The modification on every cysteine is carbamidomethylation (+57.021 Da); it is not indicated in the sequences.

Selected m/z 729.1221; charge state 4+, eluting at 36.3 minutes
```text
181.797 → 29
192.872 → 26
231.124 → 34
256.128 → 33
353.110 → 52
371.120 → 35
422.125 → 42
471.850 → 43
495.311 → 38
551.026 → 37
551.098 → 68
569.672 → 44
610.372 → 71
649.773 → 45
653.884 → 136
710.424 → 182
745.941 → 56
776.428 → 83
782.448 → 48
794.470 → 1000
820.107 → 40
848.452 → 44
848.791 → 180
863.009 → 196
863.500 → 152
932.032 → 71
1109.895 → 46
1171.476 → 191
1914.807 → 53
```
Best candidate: (-17.03)-QDGSSESSYKHHPALSPIARGPSGVPLR, probable
PTMs: cyclisation to pyroglutamate on the N-terminus; Formula: C126H197N39O41; Monoisotopic mass: 2912.4529 Da; Source protein: Mucin-5AC (MUC5AC, P98088); Residues: 28-55; Species: Homo sapiens; Order not shown by the fragments: Q1-S4, S5-E6, S7-H11, P17-R20, G21-R28
Peaks accounted for: {"782.448": "y8", "610.372": "y12^2", "653.884": "y13^2", "710.424": "y14^2", "745.941": "y15^2", "794.470": "y16^2", "863.009": "y17^2", "776.428": "y22^3", "848.452": "y24^3", "371.120": "b4", "353.110": "b4-H2O", "1171.476": "b11-H2O"}

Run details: The biological source of the sample is Homo sapiens. The sample: material: cerebrospinal fluid microvesicles. The fragments were produced by HCD.